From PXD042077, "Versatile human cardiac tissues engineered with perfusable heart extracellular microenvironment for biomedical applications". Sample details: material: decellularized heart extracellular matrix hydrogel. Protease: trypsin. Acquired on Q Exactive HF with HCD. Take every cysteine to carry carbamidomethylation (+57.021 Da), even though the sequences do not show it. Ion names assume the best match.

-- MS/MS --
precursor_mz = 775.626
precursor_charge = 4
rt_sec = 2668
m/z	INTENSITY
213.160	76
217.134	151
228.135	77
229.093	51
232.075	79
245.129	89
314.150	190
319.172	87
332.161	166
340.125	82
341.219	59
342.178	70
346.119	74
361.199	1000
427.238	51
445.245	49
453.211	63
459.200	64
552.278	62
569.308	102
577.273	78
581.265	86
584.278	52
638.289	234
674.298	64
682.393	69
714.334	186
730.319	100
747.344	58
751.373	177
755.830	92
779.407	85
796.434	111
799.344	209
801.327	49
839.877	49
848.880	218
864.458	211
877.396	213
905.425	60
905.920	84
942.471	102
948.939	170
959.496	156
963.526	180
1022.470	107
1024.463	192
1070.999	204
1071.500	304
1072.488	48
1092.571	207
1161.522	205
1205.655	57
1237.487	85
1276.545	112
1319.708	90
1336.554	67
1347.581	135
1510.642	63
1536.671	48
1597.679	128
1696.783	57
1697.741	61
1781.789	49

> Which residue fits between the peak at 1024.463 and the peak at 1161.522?
The residue mass of histidine (H) is 137.059, which matches the gap of 137.059.

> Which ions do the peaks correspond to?
213.160 (b2), 217.134 (int(PF-CO)), 228.135 (int(NL)), 229.093 (int(NN)), 245.129 (int(PF)), 314.150 (int(PFS-H2O)), 332.161 (int(PFS)), 341.219 (b3), 342.178 (int(NNL)), 361.199 (y2), 445.245 (int(PFSI)), 459.200 (y3-NH3), 552.278 (b5-NH3), 569.308 (b5), 577.273 (y4), 581.265 (y8^2+), 674.298 (y10^2+), 682.393 (b6), 714.334 (y5), 755.830 (y11^2+), 779.407 (b7-NH3), 796.434 (b7), 799.344 (y12^2+), 839.877 (y13-H2O^2+), 848.880 (y13^2+), 877.396 (y6), 905.425 (y14^2+), 905.920 (y14^2+ isotope), 942.471 (b8-NH3), 948.939 (y15^2+), 959.496 (b8), 1022.470 (y16^2+), 1024.463 (y7), 1070.999 (y17^2+), 1071.500 (y17^2+ isotope), 1161.522 (y8), 1276.545 (y9), 1347.581 (y10), 1510.642 (y11), 1597.679 (y12)

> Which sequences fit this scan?
VIQNNLNYPFSIVSYADHFYHTDWR (very high)
Another precursor seems to contribute: ACNLEVILGFDGSR (2+), giving 232.075 (b2), 319.172 (y3), 346.119 (b3), 638.289 (y6), 751.373 (y7), 864.458 (y8), 963.526 (y9), 1092.571 (y10), 1205.655 (y11)